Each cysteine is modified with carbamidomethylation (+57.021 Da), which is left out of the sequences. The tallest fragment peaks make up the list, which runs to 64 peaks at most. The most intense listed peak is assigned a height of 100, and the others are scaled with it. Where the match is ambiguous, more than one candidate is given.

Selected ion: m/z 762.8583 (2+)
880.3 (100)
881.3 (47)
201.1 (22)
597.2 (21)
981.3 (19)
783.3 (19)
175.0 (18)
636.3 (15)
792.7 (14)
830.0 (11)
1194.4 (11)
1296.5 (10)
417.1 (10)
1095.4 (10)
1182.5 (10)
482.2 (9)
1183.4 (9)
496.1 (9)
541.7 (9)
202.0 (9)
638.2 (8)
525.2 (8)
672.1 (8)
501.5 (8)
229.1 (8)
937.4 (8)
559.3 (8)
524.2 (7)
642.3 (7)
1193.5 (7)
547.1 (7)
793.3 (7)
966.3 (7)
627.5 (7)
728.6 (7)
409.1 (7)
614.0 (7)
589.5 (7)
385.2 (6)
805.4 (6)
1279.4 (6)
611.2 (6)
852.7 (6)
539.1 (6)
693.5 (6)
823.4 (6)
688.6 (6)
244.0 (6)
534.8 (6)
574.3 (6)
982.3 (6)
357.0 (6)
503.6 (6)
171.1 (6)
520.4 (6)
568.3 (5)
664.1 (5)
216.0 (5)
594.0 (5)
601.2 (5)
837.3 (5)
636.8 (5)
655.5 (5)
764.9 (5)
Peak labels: y7 = 880.3, y7+i = 881.3, a2 = 201.1, y5 = 597.2, y8 = 981.3, y6 = 783.3, y1 = 175.0, y11 = 1296.5, y9 = 1095.4, y10 = 1182.5, y8-18^2 = 482.2, y10+i = 1183.4, y4 = 496.1, b2 = 229.1, y3 = 409.1, y11-17 = 1279.4, y8+i = 982.3
Ranking:
- VENSNTPWTSAYR, probability 99%
Modifications: none | Formula: C66H97N19O23 | Error: +1.0 ppm | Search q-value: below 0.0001 | Observed mass: 1523.702 Da | Order taken from the database: V1-E2, A11-Y12

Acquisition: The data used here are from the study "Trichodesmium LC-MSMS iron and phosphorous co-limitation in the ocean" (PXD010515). Species of origin: Trichodesmium erythraeum IMS101. Recorded for this sample: strain: IMS101. The protease here was trypsin. Recorded on Orbitrap Fusion. The fragment scans are low resolution (about ±0.5 m/z).